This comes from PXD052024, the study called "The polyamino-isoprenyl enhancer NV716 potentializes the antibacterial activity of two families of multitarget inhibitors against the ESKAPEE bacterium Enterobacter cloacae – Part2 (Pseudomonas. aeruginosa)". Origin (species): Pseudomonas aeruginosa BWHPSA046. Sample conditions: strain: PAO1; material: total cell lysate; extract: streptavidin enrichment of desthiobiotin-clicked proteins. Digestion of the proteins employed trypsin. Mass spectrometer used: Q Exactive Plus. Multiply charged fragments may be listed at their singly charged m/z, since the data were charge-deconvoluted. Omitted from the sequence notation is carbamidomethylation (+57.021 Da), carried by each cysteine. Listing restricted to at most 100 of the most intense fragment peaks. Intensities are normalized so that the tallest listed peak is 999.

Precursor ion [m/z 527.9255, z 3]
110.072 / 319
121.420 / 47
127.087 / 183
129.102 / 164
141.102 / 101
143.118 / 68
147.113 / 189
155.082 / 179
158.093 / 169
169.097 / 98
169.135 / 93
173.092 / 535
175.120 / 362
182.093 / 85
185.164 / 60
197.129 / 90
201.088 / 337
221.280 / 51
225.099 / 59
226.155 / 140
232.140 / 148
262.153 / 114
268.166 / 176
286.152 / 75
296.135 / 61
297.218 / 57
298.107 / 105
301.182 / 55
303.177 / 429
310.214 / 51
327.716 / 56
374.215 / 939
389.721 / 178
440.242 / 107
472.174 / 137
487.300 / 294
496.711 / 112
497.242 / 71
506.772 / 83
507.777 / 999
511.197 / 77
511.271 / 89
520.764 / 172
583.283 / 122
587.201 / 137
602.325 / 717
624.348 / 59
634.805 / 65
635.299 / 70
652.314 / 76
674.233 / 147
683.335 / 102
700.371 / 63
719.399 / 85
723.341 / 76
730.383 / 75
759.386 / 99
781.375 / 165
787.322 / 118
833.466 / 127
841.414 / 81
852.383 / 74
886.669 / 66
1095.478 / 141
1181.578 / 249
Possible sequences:
* AELSHANEQDLAAGR, 99%
Monoisotopic mass: 1580.7543 Da; Intensity explained: 48%; Source protein: Gamma-glutamyl phosphate reductase (proA, Q9HX20); Location: 47-61; Species: Pseudomonas aeruginosa; Order not fixed by the main ion series: A1-E2, H5-N7
Marked peaks: 175.12 y1+ | 232.14 y2+ | 303.18 y3+ | 374.22 y4+ | 487.30 y5+ | 602.33 y6+ | 730.38 y7+ | 1181.58 y11+ | 634.81 y12++ | 201.09 b2+ | 723.34 b7+ | 852.38 b8+ | 1095.48 b10+ | 158.09 y1-NH3+ | 286.15 y3-NH3+ | 841.41 y8-H2O+ | 173.09 a2+ | 225.10 int(SH) | 296.14 int(SHA) | 110.07 immonium H